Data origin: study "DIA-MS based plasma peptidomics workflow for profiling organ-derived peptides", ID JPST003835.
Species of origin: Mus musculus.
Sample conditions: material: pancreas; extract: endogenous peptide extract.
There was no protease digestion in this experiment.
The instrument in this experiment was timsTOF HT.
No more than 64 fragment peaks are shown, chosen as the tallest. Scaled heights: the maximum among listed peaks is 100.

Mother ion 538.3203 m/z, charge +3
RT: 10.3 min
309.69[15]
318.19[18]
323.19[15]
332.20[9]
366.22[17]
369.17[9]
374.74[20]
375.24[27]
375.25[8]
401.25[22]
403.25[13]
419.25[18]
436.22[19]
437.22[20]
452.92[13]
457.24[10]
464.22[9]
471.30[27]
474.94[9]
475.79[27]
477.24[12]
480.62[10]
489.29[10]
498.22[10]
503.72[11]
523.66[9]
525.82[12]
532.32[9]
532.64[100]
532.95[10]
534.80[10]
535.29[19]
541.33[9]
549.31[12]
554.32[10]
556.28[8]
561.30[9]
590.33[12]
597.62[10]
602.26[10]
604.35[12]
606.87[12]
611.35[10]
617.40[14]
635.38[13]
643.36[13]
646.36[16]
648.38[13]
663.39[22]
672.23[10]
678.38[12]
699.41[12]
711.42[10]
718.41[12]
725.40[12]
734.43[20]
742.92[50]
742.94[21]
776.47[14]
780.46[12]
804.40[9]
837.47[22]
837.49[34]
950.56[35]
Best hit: KSGKYVLGYKQTLK, probability 99%
Mods: none; Mass error: +2.6 ppm; Explained intensity: 46%; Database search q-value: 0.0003; Protein match: Large ribosomal subunit protein eL30 (Rpl30, P62889); Position in protein: 23-36; Measured neutral mass: 1611.939 Da; Residues whose order the peaks leave open: G3-K4, Y5-V6, K10-K14
Interpreted peaks:
- 323.19: b(6)-H2O++
- 332.20: b(6)++
- 401.25: b(4)+
- 419.25: y(7)++
- 436.22: int. SGKY
- 471.30: y(4)-H2O+
- 475.79: y(8)++
- 532.32: precursor-H2O+++
- 532.64: precursor-NH3+++
- 554.32: b(10)-NH3++
- 617.40: y(5)+
- 646.36: b(6)-NH3+
- 663.39: b(6)+
- 699.41: y(12)++
- 725.40: b(13)-NH3++
- 742.92: y(13)++
- 776.47: b(7)+
- 780.46: y(6)+
- 837.49: y(7)+
- 950.56: y(8)+